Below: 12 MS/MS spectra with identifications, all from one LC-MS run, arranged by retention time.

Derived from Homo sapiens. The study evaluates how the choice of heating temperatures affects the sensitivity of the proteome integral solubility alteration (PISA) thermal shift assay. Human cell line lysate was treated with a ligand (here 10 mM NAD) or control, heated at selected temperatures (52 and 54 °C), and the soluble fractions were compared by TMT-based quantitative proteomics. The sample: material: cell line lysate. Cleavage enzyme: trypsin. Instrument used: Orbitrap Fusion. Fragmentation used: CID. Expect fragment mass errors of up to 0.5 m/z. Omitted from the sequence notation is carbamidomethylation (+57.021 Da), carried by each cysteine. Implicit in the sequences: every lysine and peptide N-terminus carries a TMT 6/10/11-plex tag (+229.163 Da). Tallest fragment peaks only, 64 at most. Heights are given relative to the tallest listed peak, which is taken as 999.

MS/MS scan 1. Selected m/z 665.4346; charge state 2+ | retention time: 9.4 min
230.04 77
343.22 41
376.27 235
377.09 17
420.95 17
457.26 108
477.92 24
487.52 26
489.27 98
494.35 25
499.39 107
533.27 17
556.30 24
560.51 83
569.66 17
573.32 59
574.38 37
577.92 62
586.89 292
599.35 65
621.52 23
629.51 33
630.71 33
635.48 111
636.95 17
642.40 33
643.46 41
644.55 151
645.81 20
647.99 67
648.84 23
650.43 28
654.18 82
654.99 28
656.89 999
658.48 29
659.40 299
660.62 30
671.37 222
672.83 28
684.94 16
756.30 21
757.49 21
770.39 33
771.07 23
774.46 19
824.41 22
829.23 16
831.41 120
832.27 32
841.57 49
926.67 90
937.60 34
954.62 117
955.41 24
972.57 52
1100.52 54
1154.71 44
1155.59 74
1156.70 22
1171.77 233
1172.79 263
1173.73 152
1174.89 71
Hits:
1) LRGDVAIK: 0.99
Labelled peaks: 656.89 (precursor-H2O++) | 659.40 (y4) | 376.27 (y1) | 671.37 (b4) | 831.41 (y6) | 954.62 (b7) | 499.39 (b2) | 489.27 (y2) | 926.67 (a7) | 560.51 (y3) | 841.57 (b6) | 643.46 (a4) | 343.22 (b1) | 937.60 (b7-NH3) | 642.40 (y4-NH3) | 770.39 (b5) | 832.27 (y6 isotope) | 494.35 (y7++) | 556.30 (b3) | 824.41 (b6-NH3) | 774.46 (y5) | 377.09 (y1 isotope)

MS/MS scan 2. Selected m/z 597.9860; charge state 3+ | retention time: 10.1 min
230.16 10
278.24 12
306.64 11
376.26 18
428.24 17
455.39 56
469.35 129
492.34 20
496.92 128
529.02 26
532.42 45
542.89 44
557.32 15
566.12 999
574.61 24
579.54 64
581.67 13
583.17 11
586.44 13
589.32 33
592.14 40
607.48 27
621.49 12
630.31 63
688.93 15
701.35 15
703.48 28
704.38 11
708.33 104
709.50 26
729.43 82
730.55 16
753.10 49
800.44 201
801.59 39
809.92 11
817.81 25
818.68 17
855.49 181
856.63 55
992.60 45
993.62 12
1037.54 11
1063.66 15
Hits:
1) QNTGVAHFEYQIR: 0.99
Labelled peaks: 800.44 (b6) | 855.49 (y6) | 469.35 (b7++) | 496.92 (y7++) | 708.33 (y5) | 729.43 (b5) | 579.54 (y4) | 630.31 (b4) | 455.39 (b2-NH3) | 856.63 (y6 isotope) | 753.10 (b11++) | 532.42 (y8++) | 992.60 (y7) | 542.89 (b8++) | 592.14 (precursor-H2O+++) | 801.59 (b6 isotope) | 607.48 (b9++) | 709.50 (y5 isotope) | 730.55 (b5 isotope) | 993.62 (y7 isotope)

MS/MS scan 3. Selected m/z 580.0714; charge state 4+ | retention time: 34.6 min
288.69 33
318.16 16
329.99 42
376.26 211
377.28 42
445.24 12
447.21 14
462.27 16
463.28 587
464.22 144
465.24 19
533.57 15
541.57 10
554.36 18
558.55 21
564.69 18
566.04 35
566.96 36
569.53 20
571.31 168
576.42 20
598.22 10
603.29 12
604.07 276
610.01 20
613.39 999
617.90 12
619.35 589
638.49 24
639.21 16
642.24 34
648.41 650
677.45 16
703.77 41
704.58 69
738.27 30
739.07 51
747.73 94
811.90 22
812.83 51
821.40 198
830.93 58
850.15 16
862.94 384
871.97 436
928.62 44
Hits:
1) NIVQEDHPIMSFTISK: 0.99
Labelled peaks: 463.28 (y2) | 376.26 (y1) | 821.40 (b12++) | 464.22 (y2 isotope) | 747.73 (b11++) | 928.62 (b6) | 377.28 (y1 isotope) | 703.77 (b10++) | 288.69 (y3++) | 638.49 (b9++) | 811.90 (b12-H2O++) | 576.42 (y3)

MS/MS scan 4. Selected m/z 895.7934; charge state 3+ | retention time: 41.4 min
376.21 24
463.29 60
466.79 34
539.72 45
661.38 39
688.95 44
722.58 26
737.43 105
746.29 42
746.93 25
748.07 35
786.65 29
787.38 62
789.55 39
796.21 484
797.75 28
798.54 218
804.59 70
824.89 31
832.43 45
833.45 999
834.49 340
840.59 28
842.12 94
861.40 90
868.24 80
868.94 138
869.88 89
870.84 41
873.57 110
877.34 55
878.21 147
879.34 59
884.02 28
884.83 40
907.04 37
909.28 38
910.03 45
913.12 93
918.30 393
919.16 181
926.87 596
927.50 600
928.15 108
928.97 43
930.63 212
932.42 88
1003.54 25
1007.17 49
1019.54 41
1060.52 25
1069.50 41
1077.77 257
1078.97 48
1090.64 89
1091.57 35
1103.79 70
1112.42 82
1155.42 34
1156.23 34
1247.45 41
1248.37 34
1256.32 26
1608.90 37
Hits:
1) GSGLGSPTSSFNSTVFGPSSLNSLR: 0.90
Labelled peaks: 796.21 (b15-H2O++) | 1077.77 (y10) | 930.63 (y9) | 873.57 (y8) | 1078.97 (y10 isotope) | 661.38 (b12++) | 1608.90 (b15) | 907.04 (b17++) | 1156.23 (b22++) | 1256.32 (b24++)

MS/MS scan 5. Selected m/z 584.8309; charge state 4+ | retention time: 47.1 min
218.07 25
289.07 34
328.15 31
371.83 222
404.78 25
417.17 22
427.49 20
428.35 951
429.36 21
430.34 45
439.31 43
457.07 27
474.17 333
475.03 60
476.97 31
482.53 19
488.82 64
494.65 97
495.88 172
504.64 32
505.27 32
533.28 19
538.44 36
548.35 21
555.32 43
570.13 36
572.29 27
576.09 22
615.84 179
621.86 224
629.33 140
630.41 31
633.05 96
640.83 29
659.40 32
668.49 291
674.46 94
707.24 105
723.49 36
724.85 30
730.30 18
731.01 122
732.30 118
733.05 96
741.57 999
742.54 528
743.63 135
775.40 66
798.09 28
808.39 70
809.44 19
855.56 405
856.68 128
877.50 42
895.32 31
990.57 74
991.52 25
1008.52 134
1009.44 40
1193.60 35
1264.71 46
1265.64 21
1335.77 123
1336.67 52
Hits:
1) VTGAALIPPPGGTSLTSLGQAAQ: 0.90
Labelled peaks: 741.57 (y16++) | 428.35 (b7++) | 855.56 (b7) | 474.17 (y5) | 621.86 (b12-H2O++) | 371.83 (b6++) | 629.33 (b5) | 856.68 (b7 isotope) | 674.46 (y7) | 775.40 (y8) | 475.03 (y5 isotope) | 430.34 (b2) | 289.07 (y3) | 630.41 (b5 isotope) | 724.85 (b14++) | 218.07 (y2) | 417.17 (y4)

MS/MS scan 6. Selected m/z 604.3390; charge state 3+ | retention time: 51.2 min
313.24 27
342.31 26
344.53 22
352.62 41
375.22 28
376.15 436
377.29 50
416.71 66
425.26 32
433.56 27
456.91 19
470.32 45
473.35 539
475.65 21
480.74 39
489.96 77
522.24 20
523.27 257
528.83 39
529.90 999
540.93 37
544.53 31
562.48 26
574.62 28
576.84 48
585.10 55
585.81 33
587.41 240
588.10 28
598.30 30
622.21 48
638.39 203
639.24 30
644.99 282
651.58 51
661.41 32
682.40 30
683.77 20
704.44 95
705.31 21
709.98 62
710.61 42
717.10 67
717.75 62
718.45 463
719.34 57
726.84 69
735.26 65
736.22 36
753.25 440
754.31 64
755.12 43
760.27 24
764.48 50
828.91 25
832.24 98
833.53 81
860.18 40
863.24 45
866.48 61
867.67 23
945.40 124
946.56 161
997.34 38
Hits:
1) EM(ox)VVQLLDDFK: 0.99
Labelled peaks: 529.90 (b7++) | 473.35 (b6++) | 718.45 (b10++) | 753.25 (y4) | 376.15 (y1) | 644.99 (b9++) | 523.27 (y2) | 587.41 (b8++) | 638.39 (y3) | 945.40 (b6) | 832.24 (b5) | 704.44 (b4) | 726.84 (y10++) | 754.31 (y4 isotope) | 866.48 (y5) | 639.24 (y3 isotope) | 867.67 (y5 isotope) | 705.31 (b4 isotope)

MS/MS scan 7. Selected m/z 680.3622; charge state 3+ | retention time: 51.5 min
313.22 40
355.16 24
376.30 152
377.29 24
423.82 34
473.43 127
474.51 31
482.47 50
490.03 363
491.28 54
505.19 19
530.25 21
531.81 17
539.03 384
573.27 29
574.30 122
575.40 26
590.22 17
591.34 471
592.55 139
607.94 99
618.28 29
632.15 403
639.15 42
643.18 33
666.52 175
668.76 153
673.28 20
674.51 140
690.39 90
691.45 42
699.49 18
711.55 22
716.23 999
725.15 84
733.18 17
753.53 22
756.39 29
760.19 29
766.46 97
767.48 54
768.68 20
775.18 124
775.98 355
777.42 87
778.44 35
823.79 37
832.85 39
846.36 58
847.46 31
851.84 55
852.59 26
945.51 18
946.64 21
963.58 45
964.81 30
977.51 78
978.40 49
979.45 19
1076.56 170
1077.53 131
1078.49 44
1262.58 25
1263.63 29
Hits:
1) DDCLLMVWSVTNK: 0.99
Labelled peaks: 591.34 (y3) | 632.15 (b8++) | 539.03 (b7++) | 666.52 (b9-H2O++) | 1076.56 (b7) | 376.30 (y1) | 674.51 (precursor-H2O+++) | 1077.53 (b7 isotope) | 473.43 (y6-H2O++) | 775.18 (b11++) | 574.30 (y3-NH3) | 766.46 (b11-H2O++) | 690.39 (y4) | 777.42 (y5) | 725.15 (b10++) | 977.51 (b6) | 846.36 (b5) | 482.47 (y6++) | 978.40 (b6 isotope) | 963.58 (y6) | 691.45 (y4 isotope) | 778.44 (y5 isotope) | 847.46 (b5 isotope) | 573.27 (y3-H2O) | 575.40 (y3-NH3 isotope) | 1262.58 (b8) | 377.29 (y1 isotope)

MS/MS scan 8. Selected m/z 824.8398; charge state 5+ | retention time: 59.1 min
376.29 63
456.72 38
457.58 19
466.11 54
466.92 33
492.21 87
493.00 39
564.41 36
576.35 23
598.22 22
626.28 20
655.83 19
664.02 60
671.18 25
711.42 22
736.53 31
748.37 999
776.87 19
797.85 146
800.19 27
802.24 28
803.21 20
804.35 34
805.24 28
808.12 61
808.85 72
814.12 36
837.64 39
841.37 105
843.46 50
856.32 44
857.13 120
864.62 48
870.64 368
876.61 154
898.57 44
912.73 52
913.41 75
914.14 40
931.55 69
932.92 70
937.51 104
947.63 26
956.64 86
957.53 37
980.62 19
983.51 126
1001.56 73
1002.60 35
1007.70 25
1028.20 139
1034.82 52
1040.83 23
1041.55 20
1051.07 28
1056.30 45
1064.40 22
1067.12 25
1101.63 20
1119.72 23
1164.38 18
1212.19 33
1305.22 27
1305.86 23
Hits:
1) GDTPASATAPTEAAQIISAAGDTLSVPAPAVQPEESLK: 0.90
Labelled peaks: 748.37 (y12++) | 797.85 (y13++) | 983.51 (b9-H2O or b19-H2O++) | 841.37 (y14++) | 956.64 (b18++) | 1001.56 (b9) | 931.55 (y6) | 376.29 (y1) | 1002.60 (b9 isotope) | 576.35 (y3)

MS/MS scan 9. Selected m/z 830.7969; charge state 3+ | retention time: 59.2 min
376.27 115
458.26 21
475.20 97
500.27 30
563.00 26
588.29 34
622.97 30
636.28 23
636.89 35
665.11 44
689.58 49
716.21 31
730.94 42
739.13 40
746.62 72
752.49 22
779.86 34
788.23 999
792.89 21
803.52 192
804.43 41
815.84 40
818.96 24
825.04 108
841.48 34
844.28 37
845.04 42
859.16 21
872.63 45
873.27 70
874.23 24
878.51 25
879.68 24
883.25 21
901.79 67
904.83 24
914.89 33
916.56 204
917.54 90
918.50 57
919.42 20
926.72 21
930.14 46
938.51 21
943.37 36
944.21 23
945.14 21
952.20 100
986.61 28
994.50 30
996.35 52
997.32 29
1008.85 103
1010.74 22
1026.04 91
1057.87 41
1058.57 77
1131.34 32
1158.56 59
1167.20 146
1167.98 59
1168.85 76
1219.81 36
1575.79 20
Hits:
1) NRPPFPWFGMDIGGTLVK: 0.99
Labelled peaks: 788.23 (b11++) | 916.56 (y7) | 803.52 (y6) | 376.27 (y1) | 825.04 (precursor-H2O+++) | 1008.85 (b16++) | 952.20 (b15++) | 475.20 (y2) | 917.54 (y7 isotope) | 746.62 (y5) | 689.58 (y4) | 665.11 (b9++) | 804.43 (y6 isotope) | 1219.81 (y10) | 588.29 (y3) | 841.48 (b5) | 500.27 (b2) | 563.00 (b7++) | 938.51 (b6)

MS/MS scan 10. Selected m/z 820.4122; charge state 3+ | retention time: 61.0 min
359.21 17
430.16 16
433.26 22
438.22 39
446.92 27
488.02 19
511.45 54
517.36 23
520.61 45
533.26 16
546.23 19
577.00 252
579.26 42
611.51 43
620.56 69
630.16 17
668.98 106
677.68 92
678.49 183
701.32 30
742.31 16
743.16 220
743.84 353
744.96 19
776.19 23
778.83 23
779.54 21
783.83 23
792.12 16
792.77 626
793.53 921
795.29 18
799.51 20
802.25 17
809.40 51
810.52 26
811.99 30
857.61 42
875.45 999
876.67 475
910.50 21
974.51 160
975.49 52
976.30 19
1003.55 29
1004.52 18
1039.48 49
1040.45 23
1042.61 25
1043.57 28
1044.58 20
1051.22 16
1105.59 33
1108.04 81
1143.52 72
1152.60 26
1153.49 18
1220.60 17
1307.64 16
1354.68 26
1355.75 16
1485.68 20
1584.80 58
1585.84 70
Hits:
1) MTAYITELSDMVPTCSALAR: 0.99
Labelled peaks: 875.45 (y8) | 792.77 (b12++) | 743.84 (b11++) | 577.00 (b8++) | 974.51 (y9) | 668.98 (b10-H2O++) | 677.68 (b10++) | 1585.84 (b12 isotope) | 1584.80 (b12) | 975.49 (y9 isotope) | 809.40 (b5) | 1039.48 (b7) | 438.22 (y8++) | 1105.59 (y10) | 810.52 (b5 isotope) | 1354.68 (b10) | 1152.60 (b8) | 1040.45 (b7 isotope) | 517.36 (y5) | 910.50 (b6) | 1485.68 (b11) | 1153.49 (b8 isotope) | 359.21 (y3) | 1220.60 (y11) | 1307.64 (y12) | 1355.75 (b10 isotope) | 533.26 (b3)

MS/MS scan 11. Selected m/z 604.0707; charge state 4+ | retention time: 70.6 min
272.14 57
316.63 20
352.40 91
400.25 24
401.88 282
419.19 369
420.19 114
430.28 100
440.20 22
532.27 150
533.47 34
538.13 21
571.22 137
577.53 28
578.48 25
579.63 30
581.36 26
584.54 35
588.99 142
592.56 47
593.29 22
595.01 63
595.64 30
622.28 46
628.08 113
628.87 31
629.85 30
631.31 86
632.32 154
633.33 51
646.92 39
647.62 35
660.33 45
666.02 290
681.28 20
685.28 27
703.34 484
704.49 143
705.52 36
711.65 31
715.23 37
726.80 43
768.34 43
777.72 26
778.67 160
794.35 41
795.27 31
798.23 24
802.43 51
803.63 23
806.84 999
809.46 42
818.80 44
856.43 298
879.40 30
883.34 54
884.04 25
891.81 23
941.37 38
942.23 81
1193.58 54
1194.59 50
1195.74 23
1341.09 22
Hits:
1) DTDAAVGDNIGYITFVLFPR: 0.99
Labelled peaks: 806.84 (y14++) | 703.34 (b5) | 419.19 (y3) | 856.43 (y15++) | 401.88 (b6++) | 632.32 (b4) | 532.27 (y4) | 704.49 (b5 isotope) | 420.19 (y3 isotope) | 430.28 (b7++) | 352.40 (b5++) | 631.31 (y5) | 272.14 (y2) | 633.33 (b4 isotope) | 802.43 (b6) | 809.46 (b14-H2O++) | 879.40 (y7) | 685.28 (b5-H2O) | 440.20 (y7++)

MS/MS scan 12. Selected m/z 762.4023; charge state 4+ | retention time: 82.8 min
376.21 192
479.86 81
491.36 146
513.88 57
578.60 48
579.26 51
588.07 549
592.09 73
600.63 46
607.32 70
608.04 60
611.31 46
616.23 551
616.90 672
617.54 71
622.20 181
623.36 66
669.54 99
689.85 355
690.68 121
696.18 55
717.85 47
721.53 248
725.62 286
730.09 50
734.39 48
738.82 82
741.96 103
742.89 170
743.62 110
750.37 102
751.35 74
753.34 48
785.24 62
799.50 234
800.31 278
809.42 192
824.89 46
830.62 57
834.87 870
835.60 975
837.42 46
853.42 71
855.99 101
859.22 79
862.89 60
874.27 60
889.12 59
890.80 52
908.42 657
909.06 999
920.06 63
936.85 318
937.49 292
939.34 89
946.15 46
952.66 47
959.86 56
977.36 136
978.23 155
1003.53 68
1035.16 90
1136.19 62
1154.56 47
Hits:
1) DVDSAQLSEYFLAFGPVASVVMDK: 0.90
Labelled peaks: 834.87 (b13++) | 908.42 (b14++) | 616.23 (y10++) | 588.07 (y9++ or b9++) | 689.85 (y11++) | 936.85 (y15++ or b15++) | 725.62 (y12++) | 721.53 (y4) | 799.50 (b12++) | 376.21 (y1) | 622.20 (y3) | 742.89 (b11++) | 491.36 (y2) | 669.54 (b10++) | 1035.16 (b17++) | 479.86 (b7++) | 623.36 (y3 isotope)